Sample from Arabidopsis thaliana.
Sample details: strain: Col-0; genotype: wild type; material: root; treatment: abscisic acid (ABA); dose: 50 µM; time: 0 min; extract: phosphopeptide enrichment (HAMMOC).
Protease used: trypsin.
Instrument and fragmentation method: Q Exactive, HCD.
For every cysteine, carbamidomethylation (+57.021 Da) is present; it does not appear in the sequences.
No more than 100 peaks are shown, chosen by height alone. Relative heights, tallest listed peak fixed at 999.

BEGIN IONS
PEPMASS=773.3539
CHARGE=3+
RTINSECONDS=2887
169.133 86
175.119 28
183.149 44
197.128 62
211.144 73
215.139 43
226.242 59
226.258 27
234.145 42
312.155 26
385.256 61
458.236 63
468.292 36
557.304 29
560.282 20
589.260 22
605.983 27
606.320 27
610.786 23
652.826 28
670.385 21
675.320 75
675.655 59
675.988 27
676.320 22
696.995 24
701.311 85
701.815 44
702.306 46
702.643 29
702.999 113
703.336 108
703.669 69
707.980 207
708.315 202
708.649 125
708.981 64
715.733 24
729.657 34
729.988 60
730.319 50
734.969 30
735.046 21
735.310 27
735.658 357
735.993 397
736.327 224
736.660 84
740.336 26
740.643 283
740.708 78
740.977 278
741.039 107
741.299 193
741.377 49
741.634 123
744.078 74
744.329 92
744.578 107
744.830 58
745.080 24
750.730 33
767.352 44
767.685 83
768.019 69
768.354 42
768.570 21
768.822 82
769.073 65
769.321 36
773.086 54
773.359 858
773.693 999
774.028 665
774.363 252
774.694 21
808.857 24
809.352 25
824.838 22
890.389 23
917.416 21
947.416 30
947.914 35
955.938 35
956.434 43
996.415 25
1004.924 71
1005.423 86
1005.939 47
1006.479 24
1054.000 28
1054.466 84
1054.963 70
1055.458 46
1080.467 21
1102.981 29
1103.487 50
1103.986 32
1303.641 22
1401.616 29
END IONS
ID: IPVDNYSQPSHS[Phospho]NELVSHSK [99%]
Modifications: phosphorylation on S12
Precursor mass error: +1.0 ppm
Intensity explained: 59%
Observed mass: 2317.040 Da
Labelled peaks: 183.149 is a2, 211.144 is b2, 234.145 is y2, 312.155 is internal PVD, 458.236 is y4, 557.304 is y5, 560.282 is y10-98^2, 589.260 is internal PVDNY, 610.786 is b11-18^2, 670.385 is y6, 701.311 is y12^2, 701.815 is y12^2 iso1, 735.658 is y19^3, 735.993 is y19^3 iso1, 736.327 is y19^3 iso2, 736.660 is y19^3 iso3, 767.352 is precursor-18^3, 767.685 is precursor-17^3, 768.019 is precursor-17^3 iso1, 768.354 is precursor-17^3 iso2, 773.359 is precursor^3, 773.693 is precursor^3 iso1, 774.028 is precursor^3 iso2, 774.363 is precursor^3 iso3, 808.857 is y14^2, 809.352 is y14^2 iso1, 824.838 is b14^2, 890.389 is y15^2, 947.416 is y16^2, 947.914 is y16^2 iso1, 955.938 is y17-98^2, 956.434 is y17-98^2 iso1, 996.415 is y17-17^2, 1004.924 is y17^2, 1005.423 is y17^2 iso1, 1054.000 is y19-98^2, 1054.466 is y18^2, 1054.963 is y18^2 iso1, 1055.458 is y18^2 iso2, 1080.467 is y9, 1102.981 is y19^2, 1103.487 is y19^2 iso1, 1103.986 is y19^2 iso2, 1303.641 is y12-98, 1401.616 is y12